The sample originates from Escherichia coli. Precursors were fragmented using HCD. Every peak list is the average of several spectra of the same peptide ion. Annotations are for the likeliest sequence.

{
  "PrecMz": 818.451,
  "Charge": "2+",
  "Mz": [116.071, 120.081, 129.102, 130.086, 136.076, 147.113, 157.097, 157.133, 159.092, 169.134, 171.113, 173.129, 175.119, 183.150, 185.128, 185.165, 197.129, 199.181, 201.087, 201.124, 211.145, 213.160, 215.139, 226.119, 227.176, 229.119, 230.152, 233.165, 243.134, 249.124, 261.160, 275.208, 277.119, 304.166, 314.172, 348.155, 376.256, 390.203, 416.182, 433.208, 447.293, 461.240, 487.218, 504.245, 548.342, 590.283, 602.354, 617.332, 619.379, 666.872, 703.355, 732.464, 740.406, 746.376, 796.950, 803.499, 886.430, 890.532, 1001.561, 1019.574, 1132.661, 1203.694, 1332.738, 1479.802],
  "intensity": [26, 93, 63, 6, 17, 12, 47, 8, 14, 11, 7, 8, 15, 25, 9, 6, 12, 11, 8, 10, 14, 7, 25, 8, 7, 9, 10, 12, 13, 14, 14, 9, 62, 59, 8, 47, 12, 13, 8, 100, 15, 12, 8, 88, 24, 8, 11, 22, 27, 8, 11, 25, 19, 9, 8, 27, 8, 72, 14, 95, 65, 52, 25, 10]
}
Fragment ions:
433.208  b3+
1019.574  y10+
120.081  F immonium
504.245  b4+
890.532  y9+
1132.661  y11+
129.102  a1+
277.119  internal-FE
304.166  b2+
1203.694  y12+
348.155  internal-FEA
157.097  b1+
619.379  y6+
803.499  y8+
732.464  y7+
1332.738  y13+
215.139  internal-LE-CO
548.342  y5+
617.332  b5+
740.406  y14++
447.293  y4+
1001.561  y10-H2O+
249.124  internal-FE-CO
243.134  internal-LE
147.113  y1+
461.240  internal-FEAL
376.256  y3+
602.354  y12++
230.152  internal-TK
1479.802  y14+
275.208  y2+
185.128  internal-AL
746.376  b6+
201.087  internal-EA
157.133  internal-AL-CO
886.430  b8-H2O+
314.172  internal-EAL
666.872  y13++
130.086  y1-NH3+
Possible sequences: {"[+43.0058]-IFEALESALATATKK": 0.99}
Modifications: carbamylation on the N-terminus | Backbone bonds with an ion: 14 of 14 | From protein: Transcription termination/antitermination protein NusA (nusA, P0AFF6) | Taxon: Escherichia coli | Order not fixed by the main ion series: none